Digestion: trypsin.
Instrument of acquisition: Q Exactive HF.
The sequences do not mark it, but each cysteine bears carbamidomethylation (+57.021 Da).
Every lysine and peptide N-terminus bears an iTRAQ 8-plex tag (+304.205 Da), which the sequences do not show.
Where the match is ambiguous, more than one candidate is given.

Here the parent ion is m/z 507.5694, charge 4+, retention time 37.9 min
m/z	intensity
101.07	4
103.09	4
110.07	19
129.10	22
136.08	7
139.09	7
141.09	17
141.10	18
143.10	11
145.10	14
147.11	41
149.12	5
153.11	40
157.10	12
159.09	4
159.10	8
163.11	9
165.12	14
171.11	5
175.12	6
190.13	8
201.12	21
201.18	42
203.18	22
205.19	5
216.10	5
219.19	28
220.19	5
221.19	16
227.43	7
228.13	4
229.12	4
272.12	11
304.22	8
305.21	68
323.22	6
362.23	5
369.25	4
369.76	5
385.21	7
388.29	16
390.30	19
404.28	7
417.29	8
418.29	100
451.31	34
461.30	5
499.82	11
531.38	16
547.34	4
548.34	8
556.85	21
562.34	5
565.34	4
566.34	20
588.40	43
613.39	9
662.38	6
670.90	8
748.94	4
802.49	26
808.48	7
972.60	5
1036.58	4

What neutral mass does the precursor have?
It is 2026.248 Da, since (m/z − 1.00728) × 4 gives that value.

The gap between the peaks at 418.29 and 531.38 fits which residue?
The difference is 113.09, which corresponds to leucine or isoleucine (L/I), residue mass 113.08.

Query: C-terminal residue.
Lysine, i.e. K.

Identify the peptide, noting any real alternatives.
IIGVDINKDK - firm, 99%

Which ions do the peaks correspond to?
m/z 272.12: int(GVD)
m/z 305.21: cleaved tag
m/z 385.21: int(IGVD)
m/z 390.30: a1
m/z 418.29: b1
m/z 451.31: y1
m/z 499.82: y3^2
m/z 531.38: b2
m/z 548.34: y2-18
m/z 556.85: y4^2
m/z 566.34: y2
m/z 588.40: b3
m/z 613.39: y5^2
m/z 662.38: int(NKD)
m/z 670.90: y6^2
m/z 748.94: y8^2
m/z 802.49: b5

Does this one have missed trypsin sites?
The chain stayed uncut after K8, which makes 1.

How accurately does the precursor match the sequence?
Calc. m/z 507.5711, error -3.4 ppm.

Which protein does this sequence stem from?
S-(hydroxymethyl)glutathione dehydrogenase (A0A8C2P170), residues 241 to 250; the same sequence is also encoded elsewhere (other genes: 2).